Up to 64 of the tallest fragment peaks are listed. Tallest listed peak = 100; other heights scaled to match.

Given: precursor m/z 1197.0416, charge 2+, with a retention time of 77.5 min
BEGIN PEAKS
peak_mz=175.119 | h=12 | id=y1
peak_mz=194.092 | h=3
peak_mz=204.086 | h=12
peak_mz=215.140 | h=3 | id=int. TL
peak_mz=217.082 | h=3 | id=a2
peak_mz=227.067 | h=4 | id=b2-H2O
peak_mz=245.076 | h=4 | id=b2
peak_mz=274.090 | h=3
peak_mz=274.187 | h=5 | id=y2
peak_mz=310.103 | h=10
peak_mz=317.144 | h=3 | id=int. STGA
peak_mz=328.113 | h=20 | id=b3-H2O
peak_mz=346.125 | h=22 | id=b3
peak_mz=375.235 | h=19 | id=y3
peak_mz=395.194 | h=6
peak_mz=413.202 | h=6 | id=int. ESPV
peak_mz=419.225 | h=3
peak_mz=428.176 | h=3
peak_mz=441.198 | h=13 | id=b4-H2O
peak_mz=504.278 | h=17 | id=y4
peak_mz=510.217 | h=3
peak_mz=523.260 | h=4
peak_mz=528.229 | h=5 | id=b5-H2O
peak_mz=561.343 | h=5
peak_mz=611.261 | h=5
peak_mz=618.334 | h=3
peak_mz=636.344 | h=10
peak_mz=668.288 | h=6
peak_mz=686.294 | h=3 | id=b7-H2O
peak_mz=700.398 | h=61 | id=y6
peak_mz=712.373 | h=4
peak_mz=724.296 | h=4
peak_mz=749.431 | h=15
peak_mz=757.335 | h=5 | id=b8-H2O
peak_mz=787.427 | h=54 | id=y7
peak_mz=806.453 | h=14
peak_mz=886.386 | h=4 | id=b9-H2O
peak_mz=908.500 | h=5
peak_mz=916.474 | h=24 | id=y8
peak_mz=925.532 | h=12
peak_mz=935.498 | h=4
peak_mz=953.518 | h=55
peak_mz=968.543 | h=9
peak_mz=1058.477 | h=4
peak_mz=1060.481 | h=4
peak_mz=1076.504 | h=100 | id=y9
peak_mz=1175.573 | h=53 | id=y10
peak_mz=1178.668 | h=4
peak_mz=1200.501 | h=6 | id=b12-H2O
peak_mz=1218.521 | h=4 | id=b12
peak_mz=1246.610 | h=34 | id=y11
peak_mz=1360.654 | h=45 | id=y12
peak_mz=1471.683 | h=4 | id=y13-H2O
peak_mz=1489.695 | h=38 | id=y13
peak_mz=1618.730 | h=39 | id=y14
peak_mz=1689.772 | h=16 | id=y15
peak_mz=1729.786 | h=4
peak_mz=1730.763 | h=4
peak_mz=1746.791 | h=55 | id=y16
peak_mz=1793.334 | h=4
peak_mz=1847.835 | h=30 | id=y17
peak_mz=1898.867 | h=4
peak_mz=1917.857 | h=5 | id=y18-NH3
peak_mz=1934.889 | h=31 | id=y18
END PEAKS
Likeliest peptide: EDTLSTGAEENAVC(+57.02)ESPVETVR (confidence 99%)
Mods: carbamidomethylation on C14
Chemical formula: C96H157N27O42S
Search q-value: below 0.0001
Source protein: Breast carcinoma-amplified sequence 1 homolog (Bcas1, Q80YN3)
Location: 428-449
Species: Mus musculus

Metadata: Species: Mus musculus. Whole brain lysed in RIPA, reduced, alkylated, chloroform/methanol precipitated, LysC/trypsin digested, C18 desalted; nanoLC (nanoACQUITY C18, 180 min gradient) on Q Exactive Plus, data-dependent top-20 HCD, label-free quantification. Conditions of this sample: material: whole brain; genotype: wild type (Grb2 fl/fl control). Cleaved with trypsin. Which instrument and fragmentation? Q Exactive Plus and HCD.